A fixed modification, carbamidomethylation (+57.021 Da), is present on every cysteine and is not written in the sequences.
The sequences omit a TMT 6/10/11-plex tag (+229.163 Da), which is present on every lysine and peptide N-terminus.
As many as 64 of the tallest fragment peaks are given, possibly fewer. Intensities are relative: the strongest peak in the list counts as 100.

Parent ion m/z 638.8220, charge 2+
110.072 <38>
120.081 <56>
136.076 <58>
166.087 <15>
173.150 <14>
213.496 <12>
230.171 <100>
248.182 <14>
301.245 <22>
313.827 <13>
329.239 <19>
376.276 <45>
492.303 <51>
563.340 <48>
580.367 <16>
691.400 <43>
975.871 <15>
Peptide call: VYAQYEQF
Confidence in the match: 98%
Not ruled out: none
Modifications: only the fixed ones
Formula: C58[13C]4H86N11[15N]O17
Theoretical neutral mass: 1275.6338 Da
Error: -3.4 ppm
Share of listed intensity explained: 71%
Source protein: Fibrinogen beta chain (fgb, Q6NYE1)
Residues: 346-353
Neutral mass: 1275.629 Da
Order taken from the database: Y5-Q7
Fragment matches:
166.087: y1 +F
329.239: b1 +V
492.303: b2 +Y
563.340: b3 +A
691.400: b4 +Q
301.245: a1
120.081: immonium F
136.076: immonium Y
230.171: intact tag

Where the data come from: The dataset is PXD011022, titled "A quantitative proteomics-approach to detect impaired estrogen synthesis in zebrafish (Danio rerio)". Sample origin: Danio rerio. Proteins were proteolysed with trypsin. The experiment used Q Exactive as its mass spectrometer.